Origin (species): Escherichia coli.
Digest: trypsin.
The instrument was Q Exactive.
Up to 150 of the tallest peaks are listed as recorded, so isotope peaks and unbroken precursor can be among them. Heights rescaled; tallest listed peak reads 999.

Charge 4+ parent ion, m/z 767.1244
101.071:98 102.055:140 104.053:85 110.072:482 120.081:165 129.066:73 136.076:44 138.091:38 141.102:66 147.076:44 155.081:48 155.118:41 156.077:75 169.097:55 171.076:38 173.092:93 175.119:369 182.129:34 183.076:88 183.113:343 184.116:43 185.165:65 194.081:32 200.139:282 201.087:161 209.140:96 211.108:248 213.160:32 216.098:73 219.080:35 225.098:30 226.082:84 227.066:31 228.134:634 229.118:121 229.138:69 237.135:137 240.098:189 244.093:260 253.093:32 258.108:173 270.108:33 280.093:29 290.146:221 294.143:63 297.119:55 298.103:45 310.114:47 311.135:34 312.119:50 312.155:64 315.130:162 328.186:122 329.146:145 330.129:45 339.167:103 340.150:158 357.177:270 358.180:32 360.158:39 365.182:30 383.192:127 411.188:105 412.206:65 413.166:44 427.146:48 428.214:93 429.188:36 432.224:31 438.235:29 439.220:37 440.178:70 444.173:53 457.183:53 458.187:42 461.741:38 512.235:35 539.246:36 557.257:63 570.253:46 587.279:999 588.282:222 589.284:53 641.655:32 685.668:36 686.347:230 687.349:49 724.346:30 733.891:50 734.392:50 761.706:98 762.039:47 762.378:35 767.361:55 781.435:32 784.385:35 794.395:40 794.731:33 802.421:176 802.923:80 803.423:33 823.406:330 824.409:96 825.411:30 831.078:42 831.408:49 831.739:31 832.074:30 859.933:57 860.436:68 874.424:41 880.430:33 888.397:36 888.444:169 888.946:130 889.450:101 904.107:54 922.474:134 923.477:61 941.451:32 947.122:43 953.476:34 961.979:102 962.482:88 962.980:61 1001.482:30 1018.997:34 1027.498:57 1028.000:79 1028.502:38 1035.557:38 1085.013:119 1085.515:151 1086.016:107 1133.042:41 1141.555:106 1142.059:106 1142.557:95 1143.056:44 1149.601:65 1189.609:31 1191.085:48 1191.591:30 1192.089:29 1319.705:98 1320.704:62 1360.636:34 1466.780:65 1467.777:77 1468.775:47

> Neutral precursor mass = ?
3064.468 Da, calculated as (m/z − 1.00728) × 4.

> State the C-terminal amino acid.
Arginine, symbol R.

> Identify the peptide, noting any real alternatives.
LNEAEQVLDMFGDHFGLNIVHVPAEDR, 0.99

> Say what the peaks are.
[(175.119, "y1"), (290.146, "y2"), (587.279, "y5"), (294.143, "y5^2"), (686.347, "y6"), (823.406, "y7"), (412.206, "y7^2"), (922.474, "y8"), (461.741, "y8^2"), (1035.557, "y9"), (1149.601, "y10"), (1319.705, "y12"), (1466.780, "y13"), (733.891, "y13^2"), (802.421, "y14^2"), (859.933, "y15^2"), (888.444, "y16^2"), (961.979, "y17^2"), (641.655, "y17^3"), (1027.498, "y18^2"), (1085.013, "y19^2"), (1141.555, "y20^2"), (1191.085, "y21^2"), (794.395, "y21^3"), (228.134, "b2"), (357.177, "b3"), (428.214, "b4"), (557.257, "b5"), (784.385, "b7"), (570.253, "y5-NH3"), (1133.042, "y20-NH3^2"), (211.108, "b2-NH3"), (339.167, "b3-H2O"), (340.150, "b3-NH3"), (411.188, "b4-NH3"), (539.246, "b5-H2O"), (200.139, "a2"), (141.102, "int(PA-CO)"), (169.097, "int(PA)"), (173.092, "int(EA-CO)"), (183.076, "int(EA-H2O)"), (185.165, "int(VL-CO)"), (201.087, "int(EA)"), (209.140, "int(VH-CO)"), (213.160, "int(VL)"), (216.098, "int(NE-CO)"), (225.098, "int(DH-CO)"), (226.082, "int(NE-H2O)"), (229.118, "int(LD)"), (237.135, "int(VH)"), (240.098, "int(EQ-H2O)"), (244.093, "int(NE)"), (253.093, "int(DH)"), (258.108, "int(EQ)"), (297.119, "int(NEA-H2O)"), (310.114, "int(GDH)"), (311.135, "int(AEQ-H2O)"), (312.119, "int(EAE-H2O)"), (315.130, "int(NEA)"), (328.186, "int(VLD)"), (329.146, "int(AEQ)"), (330.129, "int(EAE)"), (360.158, "int(LDM)"), (413.166, "int(PAED)"), (432.224, "int(FGLN)"), (444.173, "int(NEAE)"), (457.183, "int(FGDH)"), (458.187, "int(EAEQ)"), (101.071, "Q immonium"), (102.055, "E immonium"), (104.053, "M immonium"), (110.072, "H immonium"), (120.081, "F immonium"), (229.138, "b2 13C"), (358.180, "b3 13C"), (588.282, "y5 13C"), (589.284, "y5 13C2"), (687.349, "y6 13C"), (734.392, "y13^2 13C"), (794.731, "y21^3 13C"), (802.923, "y14^2 13C"), (803.423, "y14^2 13C2"), (824.409, "y7 13C"), (825.411, "y7 13C2"), (860.436, "y15^2 13C"), (888.946, "y16^2 13C"), (889.450, "y16^2 13C2"), (923.477, "y8 13C"), (962.482, "y17^2 13C"), (962.980, "y17^2 13C2"), (1028.000, "y18^2 13C"), (1028.502, "y18^2 13C2"), (1085.515, "y19^2 13C"), (1086.016, "y19^2 13C2"), (1142.059, "y20^2 13C"), (1142.557, "y20^2 13C2"), (1143.056, "y20^2 13C3"), (1191.591, "y21^2 13C"), (1192.089, "y21^2 13C2"), (1320.704, "y12 13C"), (1467.777, "y13 13C"), (1468.775, "y13 13C2")]